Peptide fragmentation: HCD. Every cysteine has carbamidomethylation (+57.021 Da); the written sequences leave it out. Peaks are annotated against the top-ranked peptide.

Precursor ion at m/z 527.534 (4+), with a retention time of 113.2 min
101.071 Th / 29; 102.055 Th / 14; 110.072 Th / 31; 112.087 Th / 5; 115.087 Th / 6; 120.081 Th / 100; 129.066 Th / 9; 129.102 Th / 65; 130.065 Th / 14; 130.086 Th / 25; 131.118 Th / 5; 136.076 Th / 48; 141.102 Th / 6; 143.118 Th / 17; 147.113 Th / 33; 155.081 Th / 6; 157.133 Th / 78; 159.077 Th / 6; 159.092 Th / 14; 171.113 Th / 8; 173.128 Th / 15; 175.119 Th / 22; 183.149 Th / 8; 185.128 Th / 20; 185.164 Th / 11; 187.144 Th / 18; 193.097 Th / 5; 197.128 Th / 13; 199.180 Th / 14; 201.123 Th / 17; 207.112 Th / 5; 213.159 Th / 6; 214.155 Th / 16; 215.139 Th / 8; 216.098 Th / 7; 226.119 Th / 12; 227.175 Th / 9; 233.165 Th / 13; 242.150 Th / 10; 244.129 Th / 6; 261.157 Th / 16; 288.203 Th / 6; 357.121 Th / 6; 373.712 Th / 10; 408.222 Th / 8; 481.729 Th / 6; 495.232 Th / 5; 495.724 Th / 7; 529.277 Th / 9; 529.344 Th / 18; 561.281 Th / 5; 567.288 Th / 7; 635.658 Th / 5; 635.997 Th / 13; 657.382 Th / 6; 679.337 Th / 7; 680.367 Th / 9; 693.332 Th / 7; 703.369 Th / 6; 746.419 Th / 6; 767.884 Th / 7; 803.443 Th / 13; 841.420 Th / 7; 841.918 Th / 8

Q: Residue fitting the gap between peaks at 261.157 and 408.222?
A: The spacing of 147.065 matches phenylalanine (F), whose residue mass is 147.068.

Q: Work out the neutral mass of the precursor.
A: 2106.107 Da, where the mass equals 4 times (m/z − 1.00728).

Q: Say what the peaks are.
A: [(147.11, "y1 +K"), (261.16, "y2 +N"), (408.22, "y3 +F"), (746.42, "y6 +PQL"), (373.71, "y6^2"), (803.44, "y7 +G"), (703.37, "y13^2"), (767.88, "y14^2 +E"), (841.42, "y15^2 +F"), (561.28, "y15^3"), (185.13, "b2 +AL"), (129.10, "y1-H2O"), (130.09, "y1-NH3"), (244.13, "y2-NH3"), (157.13, "a2"), (101.07, "imm(Q)"), (102.06, "imm(E)"), (110.07, "imm(H)"), (120.08, "imm(F)"), (841.92, "y15^2 isotope")]

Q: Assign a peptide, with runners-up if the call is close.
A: ALQLFESHAGHLGPQLFNK, confident

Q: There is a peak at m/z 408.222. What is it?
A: Ion: y3. m/z: 408.222. Corresponds to the last 3 residues (FNK), charge 1+.